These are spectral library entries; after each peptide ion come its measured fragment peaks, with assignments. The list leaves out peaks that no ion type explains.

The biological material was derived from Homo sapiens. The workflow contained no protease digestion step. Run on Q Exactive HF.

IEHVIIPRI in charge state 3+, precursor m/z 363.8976
385.257(100) <y_3>;
380.194(52) <b_3>;
710.495(43) <y_6>;
479.263(41) <b_4>;
611.425(40) <y_5>;
498.341(39) <y_4>;
267.110(27) <EH internal>;
249.099(19) <EH-H2O internal>;
564.352(18) <a_5>;
592.347(14) <b_5>;
366.178(14) <EHV internal>;
451.268(13) <a_4>;
368.230(12) <y_3-NH3>;
110.072(11) <imm H>;
237.135(10) <HV internal>;
254.162(9) <PR internal>;
847.554(8) <y_7>;
348.168(8) <EHV-H2O internal>;
209.140(5) <HV-CO internal>;
958.584(4) <b_8>;
271.177(4) <y_2-NH3>;
350.220(3) <HVI internal>;
976.599(3) <y_8>;
288.204(3) <y_2>;
461.252(3) <b_4-H2O>;
362.183(3) <b_3-H2O>;
239.115(2) <EH-CO internal>;
132.102(1) <y_1>
Estimated confidence: 99%